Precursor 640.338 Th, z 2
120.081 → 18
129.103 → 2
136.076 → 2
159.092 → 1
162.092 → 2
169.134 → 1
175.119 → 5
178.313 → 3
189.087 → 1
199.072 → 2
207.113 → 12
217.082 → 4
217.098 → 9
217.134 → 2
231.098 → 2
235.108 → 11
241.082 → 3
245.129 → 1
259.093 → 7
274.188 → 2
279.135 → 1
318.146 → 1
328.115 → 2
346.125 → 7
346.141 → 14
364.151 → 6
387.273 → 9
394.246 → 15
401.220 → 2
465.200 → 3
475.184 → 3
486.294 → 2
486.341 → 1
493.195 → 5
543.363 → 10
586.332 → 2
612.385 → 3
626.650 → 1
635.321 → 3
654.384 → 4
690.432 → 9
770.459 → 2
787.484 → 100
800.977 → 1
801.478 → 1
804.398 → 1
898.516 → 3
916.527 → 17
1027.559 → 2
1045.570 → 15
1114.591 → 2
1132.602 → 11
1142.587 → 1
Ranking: {"FSEEPFGVIVR": "99%"}
Modified residues: none
Molecular formula: C60H90N14O17
Calculated mass: 1278.6608 Da
Share of listed intensity explained: 90%
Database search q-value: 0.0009
Protein: Lysosomal alpha-glucosidase (GAA, P10253)
Position in protein: 213-223
Species: Homo sapiens
Precursor neutral mass: 1278.661 Da
Order not shown by the fragments: none
Peak labels: imm(F) = 120.081, y1 = 175.119, int. SE-CO = 189.087, int. SE-H2O = 199.072, a2 = 207.113, int. SE = 217.082, b2-H2O = 217.098, int. PF-CO = 217.134, int. EE-CO = 231.098, b2 = 235.108, int. EE-H2O = 241.082, int. PF = 245.129, int. EE = 259.093, y2 = 274.188, int. SEE-H2O = 328.115, int. SEE = 346.125, b3-H2O = 346.141, b3 = 364.151, y3 = 387.273, y7^2 = 394.246, int. PFGV = 401.220, a4 = 465.200, b4-H2O = 475.184, y4 = 486.341, b4 = 493.195, y5 = 543.363, y6 = 690.432, y7-NH3 = 770.459, y7 = 787.484, y8-H2O = 898.516, y8 = 916.527, y9-H2O = 1027.559, y9 = 1045.570, y10-H2O = 1114.591, y10 = 1132.602

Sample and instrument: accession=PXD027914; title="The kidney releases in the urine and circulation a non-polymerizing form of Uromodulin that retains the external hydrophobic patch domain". The material is from Homo sapiens. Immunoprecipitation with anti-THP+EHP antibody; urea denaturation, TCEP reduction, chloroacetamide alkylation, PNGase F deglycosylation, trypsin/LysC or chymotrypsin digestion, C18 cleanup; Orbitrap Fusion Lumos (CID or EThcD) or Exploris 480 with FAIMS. Sample details: method: Orbitrap Fusion Lumos, trypsin digest, EThcD. Proteins were cut into peptides with trypsin. Ion dissociation was performed by HCD.